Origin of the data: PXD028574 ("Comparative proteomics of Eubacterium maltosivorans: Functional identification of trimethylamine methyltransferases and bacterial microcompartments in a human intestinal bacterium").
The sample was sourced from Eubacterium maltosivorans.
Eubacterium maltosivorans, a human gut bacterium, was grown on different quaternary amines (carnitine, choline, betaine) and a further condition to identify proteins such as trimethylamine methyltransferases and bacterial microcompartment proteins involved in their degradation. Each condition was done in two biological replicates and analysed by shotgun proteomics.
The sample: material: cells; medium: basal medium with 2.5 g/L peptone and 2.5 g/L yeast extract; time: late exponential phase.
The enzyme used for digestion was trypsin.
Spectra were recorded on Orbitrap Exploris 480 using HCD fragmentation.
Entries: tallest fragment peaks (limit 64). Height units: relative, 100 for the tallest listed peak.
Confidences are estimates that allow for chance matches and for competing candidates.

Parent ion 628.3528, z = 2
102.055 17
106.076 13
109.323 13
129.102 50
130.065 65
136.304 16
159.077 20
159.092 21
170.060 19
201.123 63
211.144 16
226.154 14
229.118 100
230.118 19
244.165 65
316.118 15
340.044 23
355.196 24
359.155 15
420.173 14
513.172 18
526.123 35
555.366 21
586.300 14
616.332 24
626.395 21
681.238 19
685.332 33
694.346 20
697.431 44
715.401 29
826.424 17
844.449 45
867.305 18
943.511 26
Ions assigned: {"E immonium": 102.055, "b2": 159.077, "b3": 230.118, "b4": 359.155, "y5": 555.366, "y6": 626.395, "y7": 697.431}
Best hit: SAAESLAAPLLGR - strong
PTMs: none | Chemical formula: C54H94N16O18 | Monoisotopic mass: 1254.6932 Da | Error: -1.7 ppm | Backbone bonds with an ion: 6 of 12 | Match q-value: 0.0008 | Observed mass: 1254.691 Da | Residues whose order the peaks leave open: S1-A2, S5-L6, P9-R13